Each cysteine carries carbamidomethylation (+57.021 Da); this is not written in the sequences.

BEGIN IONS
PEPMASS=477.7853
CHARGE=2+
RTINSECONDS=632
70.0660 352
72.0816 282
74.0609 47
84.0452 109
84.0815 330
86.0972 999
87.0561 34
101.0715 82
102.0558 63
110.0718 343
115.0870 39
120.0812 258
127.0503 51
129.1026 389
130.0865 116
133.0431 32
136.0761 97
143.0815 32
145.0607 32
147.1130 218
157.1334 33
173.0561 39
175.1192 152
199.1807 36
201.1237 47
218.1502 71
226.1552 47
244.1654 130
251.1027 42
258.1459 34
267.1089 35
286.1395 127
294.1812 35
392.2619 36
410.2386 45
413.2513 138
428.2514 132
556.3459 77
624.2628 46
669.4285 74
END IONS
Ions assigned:
147.1130 y1
244.1654 y2
428.2514 y4
556.3459 y5
669.4285 y6
173.0561 b2
286.1395 b3
129.1026 y1-H2O
130.0865 y1-NH3
226.1552 y2-H2O
410.2386 y4-H2O
145.0607 a2
258.1459 a3
70.0660 imm(P)
84.0815 imm(K-NH3)
86.0972 imm(L/I)
ID: GDLLKPSPK
Confidence in the match: very strong, 99%
Alternatives: none
PTMs: none; Chemical formula: C43H75N11O13; Theoretical neutral mass: 953.5546 Da; Error: +1.5 ppm

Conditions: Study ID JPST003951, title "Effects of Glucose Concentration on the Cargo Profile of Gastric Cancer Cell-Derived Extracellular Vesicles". Sample origin: Mus musculus. Enzymatic digestion was performed using trypsin. The instrument in this experiment was Q Exactive.